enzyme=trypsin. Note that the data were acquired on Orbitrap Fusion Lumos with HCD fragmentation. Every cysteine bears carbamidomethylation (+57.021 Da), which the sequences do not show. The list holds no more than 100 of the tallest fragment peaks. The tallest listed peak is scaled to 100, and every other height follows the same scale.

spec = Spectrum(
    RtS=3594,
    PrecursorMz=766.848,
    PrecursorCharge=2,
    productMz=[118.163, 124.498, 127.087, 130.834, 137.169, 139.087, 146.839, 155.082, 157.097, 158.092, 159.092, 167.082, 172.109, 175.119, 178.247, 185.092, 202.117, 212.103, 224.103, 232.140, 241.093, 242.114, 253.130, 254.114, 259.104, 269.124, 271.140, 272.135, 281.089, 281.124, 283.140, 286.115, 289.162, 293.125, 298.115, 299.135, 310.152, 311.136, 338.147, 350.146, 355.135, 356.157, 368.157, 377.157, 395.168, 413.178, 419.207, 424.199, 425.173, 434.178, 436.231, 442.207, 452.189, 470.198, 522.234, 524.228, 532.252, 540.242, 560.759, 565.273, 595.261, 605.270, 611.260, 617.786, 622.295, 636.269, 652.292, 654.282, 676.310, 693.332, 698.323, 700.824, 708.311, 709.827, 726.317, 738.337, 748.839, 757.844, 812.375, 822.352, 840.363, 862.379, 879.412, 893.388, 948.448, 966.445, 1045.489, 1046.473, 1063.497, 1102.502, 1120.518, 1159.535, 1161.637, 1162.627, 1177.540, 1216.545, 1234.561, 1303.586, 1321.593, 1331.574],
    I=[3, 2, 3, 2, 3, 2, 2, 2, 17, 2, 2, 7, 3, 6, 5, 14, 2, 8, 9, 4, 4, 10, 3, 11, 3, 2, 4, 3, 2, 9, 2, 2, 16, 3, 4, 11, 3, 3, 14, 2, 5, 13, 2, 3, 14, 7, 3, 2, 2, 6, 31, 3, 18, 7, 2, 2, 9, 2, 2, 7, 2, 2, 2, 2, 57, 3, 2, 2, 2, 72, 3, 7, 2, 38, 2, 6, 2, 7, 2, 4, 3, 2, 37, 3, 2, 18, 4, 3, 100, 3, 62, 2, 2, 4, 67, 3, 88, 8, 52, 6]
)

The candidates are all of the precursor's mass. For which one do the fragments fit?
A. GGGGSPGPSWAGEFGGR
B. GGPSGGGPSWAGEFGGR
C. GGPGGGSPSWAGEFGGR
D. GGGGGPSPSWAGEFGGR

B fits best. In terms of matched b and y ions, the counts are 19 for A, 26 for B, 19 for C and 17 for D.

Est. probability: 0.99
What each peak is: 127.087 = int(GP-CO); 155.082 = int(GP); 157.097 = int(PS-CO); 158.092 = y_1-NH3; 159.092 = imm W; 167.082 = int(PS-H2O); 175.119 = y_1; 185.092 = int(PS); 212.103 = b_3; 224.103 = int(GPS-H2O); 232.140 = y_2; 242.114 = int(GPS); 259.104 = int(SGGG); 269.124 = int(GGGP); 271.140 = a_4; 272.135 = y_3-NH3; 281.124 = b_4-H2O; 289.162 = y_3; 299.135 = b_4; 338.147 = b_5-H2O; 356.157 = b_5; 395.168 = b_6-H2O; 413.178 = b_6; 419.207 = y_4-NH3; 436.231 = y_4; 442.207 = a_7; 452.189 = b_7-H2O; 470.198 = b_7; 532.252 = y_10^2; 560.759 = y_11^2; 565.273 = y_5; 605.270 = y_6-NH3; 617.786 = y_13^2; 622.295 = y_6; 636.269 = b_9-H2O; 652.292 = y_14-H2O^2; 654.282 = b_9; 676.310 = y_7-NH3; 693.332 = y_7; 700.824 = y_15-H2O^2; 709.827 = y_15^2; 738.337 = y_16^2; 757.844 = prec-H2O^2; 812.375 = a_10; 822.352 = b_10-H2O; 840.363 = b_10; 862.379 = y_8-NH3; 879.412 = y_8; 893.388 = b_11-H2O; 966.445 = y_9; 1045.489 = y_10-H2O; 1046.473 = y_10-NH3; 1063.497 = y_10; 1102.502 = y_11-H2O; 1120.518 = y_11; 1159.535 = y_12-H2O; 1177.540 = y_12; 1216.545 = y_13-H2O; 1234.561 = y_13; 1303.586 = y_14-H2O; 1321.593 = y_14